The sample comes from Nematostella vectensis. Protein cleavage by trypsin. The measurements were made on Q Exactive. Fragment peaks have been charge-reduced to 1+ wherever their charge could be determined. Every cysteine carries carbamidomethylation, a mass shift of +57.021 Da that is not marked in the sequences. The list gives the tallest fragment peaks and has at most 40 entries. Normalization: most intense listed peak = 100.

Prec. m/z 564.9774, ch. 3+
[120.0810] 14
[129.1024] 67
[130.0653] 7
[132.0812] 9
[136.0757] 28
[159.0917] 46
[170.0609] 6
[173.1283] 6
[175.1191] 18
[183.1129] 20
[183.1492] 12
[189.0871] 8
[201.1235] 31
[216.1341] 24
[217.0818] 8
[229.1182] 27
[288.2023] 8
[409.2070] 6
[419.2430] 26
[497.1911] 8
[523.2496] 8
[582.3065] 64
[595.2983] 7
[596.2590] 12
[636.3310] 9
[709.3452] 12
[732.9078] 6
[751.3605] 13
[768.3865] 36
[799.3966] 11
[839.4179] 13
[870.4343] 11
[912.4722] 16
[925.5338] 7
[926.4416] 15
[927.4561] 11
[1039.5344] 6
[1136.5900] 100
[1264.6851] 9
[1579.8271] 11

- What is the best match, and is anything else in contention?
  LDLSKPISAWYMLR [very high, 99%]

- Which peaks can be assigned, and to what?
  1136.5900: y9
582.3065: y4
159.0917: Imm-W
768.3865: y5
201.1235: a2
136.0757: Imm-Y
229.1182: b2
419.2430: y3
216.1341: int SK
175.1191: y1
751.3605: y5-NH3
839.4179: y6
1579.8271: y13
1264.6851: y10
288.2023: y2
925.5338: b9
1039.5344: y8
732.9078: y12++

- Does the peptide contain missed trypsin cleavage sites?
  The peptide contains none.

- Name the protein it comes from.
  Uncharacterized protein (NEMVEDRAFT_v1g247335, A7STM9), residues 743 to 756.

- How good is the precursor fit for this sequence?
  Taking 564.9762 as the calculated m/z, the error equals +2.0 ppm.

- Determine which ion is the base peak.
  For m/z 1136.5900, the assignment is y9: the last 9 residues (PISAWYMLR), charge 1+.